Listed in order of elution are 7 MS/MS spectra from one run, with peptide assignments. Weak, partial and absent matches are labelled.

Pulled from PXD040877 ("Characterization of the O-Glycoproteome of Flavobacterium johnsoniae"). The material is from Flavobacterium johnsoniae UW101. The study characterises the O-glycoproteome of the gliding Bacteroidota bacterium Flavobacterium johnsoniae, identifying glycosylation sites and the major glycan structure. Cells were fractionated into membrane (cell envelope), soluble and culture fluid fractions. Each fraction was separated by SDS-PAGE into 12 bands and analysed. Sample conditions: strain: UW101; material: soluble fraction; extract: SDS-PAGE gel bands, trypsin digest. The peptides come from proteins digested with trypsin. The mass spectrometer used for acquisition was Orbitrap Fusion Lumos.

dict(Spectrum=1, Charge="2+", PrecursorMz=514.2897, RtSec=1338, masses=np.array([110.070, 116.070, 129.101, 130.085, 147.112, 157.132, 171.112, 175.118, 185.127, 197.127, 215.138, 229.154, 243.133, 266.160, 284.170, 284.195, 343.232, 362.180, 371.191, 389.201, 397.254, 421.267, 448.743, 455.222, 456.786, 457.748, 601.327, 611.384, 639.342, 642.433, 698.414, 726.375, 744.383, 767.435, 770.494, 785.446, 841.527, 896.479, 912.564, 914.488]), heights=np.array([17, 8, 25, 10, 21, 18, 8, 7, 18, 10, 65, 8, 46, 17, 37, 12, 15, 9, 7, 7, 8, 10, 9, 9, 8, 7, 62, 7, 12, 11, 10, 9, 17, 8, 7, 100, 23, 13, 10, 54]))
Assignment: IESSTLIHK
Estimated confidence: 0.99
Monoisotopic mass: 1026.5710 Da; Bond coverage: 7 of 8; Protein: Transcriptional regulator, XRE family (Fjoh_1649, A5FJD7); Protein positions: 66-74
Fragment matches:
147.11 y1+
284.17 y2+
397.25 y3+
611.38 y5+
698.41 y6+
785.45 y7+
914.49 y8+
457.75 y8++
243.13 b2+
129.10 y1-H2O+
130.09 y1-NH3+
266.16 y2-H2O+
767.44 y7-H2O+
896.48 y8-H2O+
448.74 y8-H2O++
215.14 a2+
389.20 SSTL internal
110.07 imm. H

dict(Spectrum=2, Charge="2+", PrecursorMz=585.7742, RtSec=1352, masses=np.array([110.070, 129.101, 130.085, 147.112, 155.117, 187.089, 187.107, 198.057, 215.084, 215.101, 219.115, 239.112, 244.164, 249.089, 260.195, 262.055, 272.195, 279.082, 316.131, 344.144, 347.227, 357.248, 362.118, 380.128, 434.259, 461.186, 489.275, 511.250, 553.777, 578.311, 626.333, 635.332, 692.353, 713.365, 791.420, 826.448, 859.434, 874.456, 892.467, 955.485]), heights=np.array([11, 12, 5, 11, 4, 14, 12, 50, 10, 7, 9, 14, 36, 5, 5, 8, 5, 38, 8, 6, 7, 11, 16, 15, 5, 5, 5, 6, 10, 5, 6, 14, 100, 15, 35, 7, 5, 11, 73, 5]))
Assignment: MM(+15.99)TVGGGSSSLK
Estimated confidence: 0.80
Alternative assignments: M(+15.99)MTVGGGSSSLK, probability 0.20
Protein: Candidate beta-glycosidase Glycoside hydrolase family 3 (Fjoh_3389, A5FEH0); Protein positions: 395-406
Fragment matches for the leading candidate:
147.11 y1+
260.20 y2+
347.23 y3+
434.26 y4+
578.31 y6+
635.33 y7+
692.35 y8+
791.42 y9+
892.47 y10+
279.08 b2+
380.13 b3+
129.10 y1-H2O+
130.09 y1-NH3+
874.46 y10-H2O+
511.25 y11-H2O++
215.08 b2-CH4SO+
316.13 b3-CH4SO+
362.12 b3-H2O+
461.19 b4-H2O+
553.78 precursor-CH4SO++
249.09 M(+15.99)T internal
Looks chimeric with: DVELSHTVNR [z=2] - b2+ 215.10, b3+ 344.14, y4+ 489.28, y5+ 626.33, y6+ 713.37, y7+ 826.45, y8+ 955.49

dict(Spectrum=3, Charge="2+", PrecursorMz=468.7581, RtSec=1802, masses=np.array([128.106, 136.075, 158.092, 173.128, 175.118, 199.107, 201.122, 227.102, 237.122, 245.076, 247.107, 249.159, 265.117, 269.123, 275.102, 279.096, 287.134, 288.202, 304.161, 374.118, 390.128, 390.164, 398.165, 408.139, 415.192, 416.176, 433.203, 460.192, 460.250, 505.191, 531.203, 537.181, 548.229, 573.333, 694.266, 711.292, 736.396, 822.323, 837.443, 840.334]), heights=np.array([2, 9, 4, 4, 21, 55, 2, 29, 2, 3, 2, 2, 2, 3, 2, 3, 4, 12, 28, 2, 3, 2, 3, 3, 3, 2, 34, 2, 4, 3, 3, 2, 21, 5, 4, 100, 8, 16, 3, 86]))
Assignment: VTYLGDLR
Estimated confidence: 0.90
Monoisotopic mass: 935.5076 Da; Bond coverage: 6 of 7; Protein: OsmC family protein (Fjoh_2380, A5FHB7); Protein positions: 5-12
Fragment matches:
175.12 y1+
288.20 y2+
460.25 y4+
573.33 y5+
736.40 y6+
837.44 y7+
201.12 b2+
158.09 y1-NH3+
173.13 a2+
136.08 imm. Y

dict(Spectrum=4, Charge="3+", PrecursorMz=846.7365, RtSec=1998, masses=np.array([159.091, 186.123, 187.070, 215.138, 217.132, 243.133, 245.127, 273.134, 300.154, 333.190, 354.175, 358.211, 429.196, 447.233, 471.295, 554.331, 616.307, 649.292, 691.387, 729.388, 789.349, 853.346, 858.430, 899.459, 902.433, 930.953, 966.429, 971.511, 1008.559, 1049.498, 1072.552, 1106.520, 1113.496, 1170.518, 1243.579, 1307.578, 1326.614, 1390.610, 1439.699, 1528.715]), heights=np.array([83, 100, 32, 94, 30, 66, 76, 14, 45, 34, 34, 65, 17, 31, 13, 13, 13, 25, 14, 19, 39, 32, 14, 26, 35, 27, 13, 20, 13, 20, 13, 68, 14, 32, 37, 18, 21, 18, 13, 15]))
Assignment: IEGEGKPFIIM(+15.99)HGFLGM(+15.99)SDNWK
Estimated confidence: 0.99
Monoisotopic mass: 2537.2083 Da; Bond coverage: 13 of 21; Protein: Peptidase family S33-like protein (Fjoh_1699, A5FJ84); Protein positions: 6-27
Fragment matches:
333.19 y2+
447.23 y3+
649.29 y5+
853.35 y7+
966.43 y8+
1113.50 y9+
1170.52 y10+
1307.58 y11+
243.13 b2+
300.15 b3+
429.20 b4+
858.43 b8+
971.51 b9+
789.35 y7-CH4SO+
902.43 y8-CH4SO+
1049.50 y9-CH4SO+
1106.52 y10-CH4SO+
1243.58 y11-CH4SO+
1390.61 y12-CH4SO+
215.14 a2+
186.12 GK internal
187.07 EG internal
217.13 PF-CO internal
245.13 PF internal
358.21 PFI internal
471.30 PFII internal
159.09 imm. W

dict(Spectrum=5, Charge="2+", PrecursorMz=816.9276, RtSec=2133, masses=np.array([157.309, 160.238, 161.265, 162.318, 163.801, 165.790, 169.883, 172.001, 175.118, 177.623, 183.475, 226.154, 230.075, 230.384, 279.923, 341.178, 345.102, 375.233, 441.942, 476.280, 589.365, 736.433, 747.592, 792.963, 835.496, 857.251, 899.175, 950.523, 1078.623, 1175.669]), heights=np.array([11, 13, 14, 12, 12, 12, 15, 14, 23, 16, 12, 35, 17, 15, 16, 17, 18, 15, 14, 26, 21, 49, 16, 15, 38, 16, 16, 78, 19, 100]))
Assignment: INDDPKDVFITLSR
Estimated confidence: 0.99
Monoisotopic mass: 1631.8519 Da; Bond coverage: 9 of 13; Protein: Transcriptional regulator, Crp/Fnr family (Fjoh_4447, A5FBG9); Protein positions: 165-178
Fragment matches:
175.12 y1+
375.23 y3+
476.28 y4+
589.37 y5+
736.43 y6+
835.50 y7+
950.52 y8+
1078.62 y9+
1175.67 y10+
226.15 PK internal
230.08 ND internal
341.18 DPK internal
345.10 NDD internal

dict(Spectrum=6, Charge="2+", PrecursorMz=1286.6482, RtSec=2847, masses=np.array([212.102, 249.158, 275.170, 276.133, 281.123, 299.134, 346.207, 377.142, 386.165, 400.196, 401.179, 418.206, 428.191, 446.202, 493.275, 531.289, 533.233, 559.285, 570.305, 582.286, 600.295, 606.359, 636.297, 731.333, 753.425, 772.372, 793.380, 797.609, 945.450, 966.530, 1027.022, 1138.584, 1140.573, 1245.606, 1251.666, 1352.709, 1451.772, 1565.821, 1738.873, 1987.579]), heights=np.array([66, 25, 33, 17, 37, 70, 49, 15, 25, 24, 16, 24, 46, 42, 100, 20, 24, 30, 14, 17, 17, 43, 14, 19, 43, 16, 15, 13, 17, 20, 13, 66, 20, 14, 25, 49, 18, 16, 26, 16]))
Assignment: IYPNSFIGDNVTIGDNVFIFAGAK
Estimated confidence: 0.90
Monoisotopic mass: 2571.3009 Da; Bond coverage: 11 of 23; Protein: UDP-3-O-acylglucosamine N-acyltransferase (lpxD, A5FFU2); Protein positions: 137-160
Fragment matches:
275.17 y3+
346.21 y4+
493.28 y5+
606.36 y6+
753.43 y7+
966.53 y9+
1138.58 y11+
1251.67 y12+
1352.71 y13+
1451.77 y14+
1565.82 y15+
249.16 a2+
212.10 PN internal
276.13 FAG internal
281.12 PNS-H2O internal
299.13 PNS internal
386.17 GDNV internal
446.20 PNSF internal
559.29 PNSFI internal

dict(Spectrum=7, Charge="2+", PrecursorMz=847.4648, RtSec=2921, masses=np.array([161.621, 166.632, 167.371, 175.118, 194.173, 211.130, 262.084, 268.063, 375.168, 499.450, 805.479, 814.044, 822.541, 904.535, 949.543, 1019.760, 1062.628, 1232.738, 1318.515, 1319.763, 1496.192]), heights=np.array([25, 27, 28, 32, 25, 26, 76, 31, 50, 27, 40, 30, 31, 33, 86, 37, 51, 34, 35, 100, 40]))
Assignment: M(+15.99)NISGLLGSAVSFIIR
Estimated confidence: 0.90
Monoisotopic mass: 1692.9233 Da; Bond coverage: 6 of 15; Protein: Transcription-repair-coupling factor (mfd, A5FKM8); Protein positions: 31-46
Fragment matches:
175.12 y1+
949.54 y9+
1062.63 y10+
1232.74 y12+
1319.76 y13+
262.08 b2+
375.17 b3+